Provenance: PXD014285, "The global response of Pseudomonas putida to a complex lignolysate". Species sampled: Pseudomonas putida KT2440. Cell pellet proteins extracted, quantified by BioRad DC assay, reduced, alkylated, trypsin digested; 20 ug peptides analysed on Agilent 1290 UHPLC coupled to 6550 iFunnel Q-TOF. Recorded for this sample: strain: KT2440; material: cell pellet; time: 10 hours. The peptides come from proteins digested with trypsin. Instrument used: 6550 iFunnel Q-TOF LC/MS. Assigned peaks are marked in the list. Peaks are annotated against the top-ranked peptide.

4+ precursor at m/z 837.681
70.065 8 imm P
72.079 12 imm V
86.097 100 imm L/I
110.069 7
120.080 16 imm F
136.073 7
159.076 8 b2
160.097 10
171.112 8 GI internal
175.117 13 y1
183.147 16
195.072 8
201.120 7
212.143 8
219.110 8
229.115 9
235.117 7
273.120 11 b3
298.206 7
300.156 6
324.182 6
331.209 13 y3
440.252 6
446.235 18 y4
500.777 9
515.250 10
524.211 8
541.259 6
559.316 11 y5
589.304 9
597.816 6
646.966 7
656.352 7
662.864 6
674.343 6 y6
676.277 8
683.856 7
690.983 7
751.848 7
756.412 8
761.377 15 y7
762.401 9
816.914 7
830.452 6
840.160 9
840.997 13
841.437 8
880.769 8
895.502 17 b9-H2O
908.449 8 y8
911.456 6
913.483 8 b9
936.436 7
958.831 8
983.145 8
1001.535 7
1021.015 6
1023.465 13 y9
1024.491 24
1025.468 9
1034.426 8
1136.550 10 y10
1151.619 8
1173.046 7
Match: TGNVDLVTLALNLYTQGIDPLLDFSDIDGVR (probable, 90%)
Elemental formula: C149H239N37O50
Calculated mass: 3346.7297 Da
Backbone bonds with an ion: 12 of 30
Protein: 2-isopropylmalate synthase (leuA, Q88P28)
Taxon: Pseudomonas putida